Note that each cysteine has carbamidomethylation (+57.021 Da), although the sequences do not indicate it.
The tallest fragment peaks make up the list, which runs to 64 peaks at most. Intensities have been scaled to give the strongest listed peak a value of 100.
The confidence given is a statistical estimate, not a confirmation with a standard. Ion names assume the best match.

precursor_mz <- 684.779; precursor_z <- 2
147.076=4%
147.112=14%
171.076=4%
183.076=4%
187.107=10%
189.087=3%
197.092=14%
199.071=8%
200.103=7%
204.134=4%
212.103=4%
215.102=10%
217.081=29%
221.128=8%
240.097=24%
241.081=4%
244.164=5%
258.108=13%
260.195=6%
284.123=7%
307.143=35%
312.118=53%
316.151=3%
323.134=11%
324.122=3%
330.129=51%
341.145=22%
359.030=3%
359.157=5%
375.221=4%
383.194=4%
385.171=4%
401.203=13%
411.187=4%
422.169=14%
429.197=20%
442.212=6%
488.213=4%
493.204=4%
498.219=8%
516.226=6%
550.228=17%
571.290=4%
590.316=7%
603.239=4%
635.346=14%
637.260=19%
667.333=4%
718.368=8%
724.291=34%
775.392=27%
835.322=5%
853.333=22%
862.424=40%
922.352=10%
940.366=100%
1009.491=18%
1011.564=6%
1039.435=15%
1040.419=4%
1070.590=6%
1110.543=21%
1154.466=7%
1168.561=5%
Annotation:
  147.112 y(1)+
  307.143 y(2)+
  422.169 y(3)+
  493.204 y(4)+
  550.228 y(5)+
  637.260 y(6)+
  724.291 y(7)+
  853.333 y(8)+
  940.366 y(9)+
  1039.435 y(10)+
  1154.466 y(11)+
  215.102 b(2)+
  330.129 b(3)+
  429.197 b(4)+
  516.226 b(5)+
  835.322 y(8)-H2O+
  922.352 y(9)-H2O+
  197.092 b(2)-H2O+
  312.118 b(3)-H2O+
  411.187 b(4)-H2O+
  498.219 b(5)-H2O+
  187.107 a(2)+
  401.203 a(4)+
  189.087 internal-TD-CO
  199.071 internal-TD-H2O
  217.081 internal-TD
  316.151 internal-TDV
Top candidate: [Acetyl]-ATDVSESSGADCK (99%)
Modified residues: acetylation on the N-terminus; Intensity explained: 62%; Cleavages seen: 11 of 12; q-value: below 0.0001; Stretches of unproven order: A1-T2
Looks chimeric with: EQTFSGGASQDIK (2+), giving b(2)+ 258.108, y(2)+ 260.195, b(3)+ 359.157, y(3)+ 375.221, y(5)+ 590.316, y(7)+ 718.368, y(8)+ 775.392, y(9)+ 862.424, y(10)+ 1009.491, y(11)+ 1110.543

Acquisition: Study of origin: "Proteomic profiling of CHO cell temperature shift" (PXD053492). The biological material was derived from Cricetulus griseus. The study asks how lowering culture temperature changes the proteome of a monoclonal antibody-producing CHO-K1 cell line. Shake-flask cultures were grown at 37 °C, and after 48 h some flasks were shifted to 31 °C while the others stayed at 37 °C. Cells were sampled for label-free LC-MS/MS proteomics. The proteins underwent trypsin digestion. MS instrument: Orbitrap Eclipse | fragmentation: HCD.